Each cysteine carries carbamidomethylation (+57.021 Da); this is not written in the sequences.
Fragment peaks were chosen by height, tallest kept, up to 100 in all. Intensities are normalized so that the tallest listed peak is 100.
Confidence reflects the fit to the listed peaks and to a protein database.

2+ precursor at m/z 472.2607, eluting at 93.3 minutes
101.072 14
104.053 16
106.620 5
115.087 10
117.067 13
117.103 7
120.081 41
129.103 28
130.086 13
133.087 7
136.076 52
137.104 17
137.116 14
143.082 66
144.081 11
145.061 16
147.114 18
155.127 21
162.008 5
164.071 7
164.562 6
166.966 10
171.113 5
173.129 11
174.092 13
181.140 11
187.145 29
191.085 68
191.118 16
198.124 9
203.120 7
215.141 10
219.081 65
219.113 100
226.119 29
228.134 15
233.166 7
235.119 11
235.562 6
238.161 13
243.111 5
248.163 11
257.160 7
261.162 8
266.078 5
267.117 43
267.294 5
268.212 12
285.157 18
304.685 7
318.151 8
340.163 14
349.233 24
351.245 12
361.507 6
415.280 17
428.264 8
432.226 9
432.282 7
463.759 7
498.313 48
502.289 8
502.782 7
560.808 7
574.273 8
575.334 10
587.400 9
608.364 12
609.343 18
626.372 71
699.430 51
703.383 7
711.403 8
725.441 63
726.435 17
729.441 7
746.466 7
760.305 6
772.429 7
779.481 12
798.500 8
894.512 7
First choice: SMVQFIGR[+6.0201] (99%)
Mods: a heavy SILAC label on R8
Molecular formula: C35[13C]6H68N12O11S
Theoretical neutral mass: 942.5053 Da
Error: +1.7 ppm
Share of listed intensity explained: 31%
Cleavages seen: 6 of 7
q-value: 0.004
Protein: Mitochondrial carrier homolog 2 (MTCH2, Q9Y6C9)
Taxon: Homo sapiens
Precursor neutral mass: 942.507 Da
Residues whose order the peaks leave open: S1-M2
Peak assignments:
ion	m/z
y5	626.37
a2	191.09
b2	219.08
y6	725.44
y4	498.31
immonium F	120.08
y5-NH3	609.34
immonium M	104.05
immonium Q	101.07
y2	238.16
y3	351.25
y1	181.14
b3	318.15

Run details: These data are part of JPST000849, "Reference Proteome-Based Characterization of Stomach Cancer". The sample was prepared from Homo sapiens. Sample details: strain: MKN-45; material: cells; health: stomach cancer; fraction: fraction 7. Digestion protease: trypsin. MS2 spectra: HCD, acquired on Q Exactive.